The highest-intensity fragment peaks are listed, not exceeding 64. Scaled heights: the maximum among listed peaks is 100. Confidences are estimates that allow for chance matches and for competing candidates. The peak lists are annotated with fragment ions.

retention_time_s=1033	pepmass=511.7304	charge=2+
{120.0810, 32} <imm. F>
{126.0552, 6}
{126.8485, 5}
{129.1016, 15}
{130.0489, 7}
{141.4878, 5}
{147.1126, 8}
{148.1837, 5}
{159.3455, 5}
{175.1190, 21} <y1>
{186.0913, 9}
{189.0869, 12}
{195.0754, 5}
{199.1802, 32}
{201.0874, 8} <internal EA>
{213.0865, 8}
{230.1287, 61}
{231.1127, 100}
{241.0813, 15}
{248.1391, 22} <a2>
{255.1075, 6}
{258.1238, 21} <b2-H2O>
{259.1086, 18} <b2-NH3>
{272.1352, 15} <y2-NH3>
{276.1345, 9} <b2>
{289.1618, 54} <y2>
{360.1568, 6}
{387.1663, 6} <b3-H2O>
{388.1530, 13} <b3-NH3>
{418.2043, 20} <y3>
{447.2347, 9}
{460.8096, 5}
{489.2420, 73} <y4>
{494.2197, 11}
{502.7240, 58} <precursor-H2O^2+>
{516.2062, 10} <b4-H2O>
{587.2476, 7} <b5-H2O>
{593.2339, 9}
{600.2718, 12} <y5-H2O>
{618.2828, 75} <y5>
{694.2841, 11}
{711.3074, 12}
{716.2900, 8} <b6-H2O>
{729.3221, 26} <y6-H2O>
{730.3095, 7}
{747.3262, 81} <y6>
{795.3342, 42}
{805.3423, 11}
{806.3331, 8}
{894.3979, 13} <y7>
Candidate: QFEEAENR (0.99)
Mods: none
Calculated mass: 1021.4465 Da
Precursor error: -0.2 ppm
Measured neutral mass: 1021.446 Da
Order taken from the database: none

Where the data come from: Protein digestion was performed with trypsin. Recorded with HCD fragmentation (instrument: Q Exactive HF).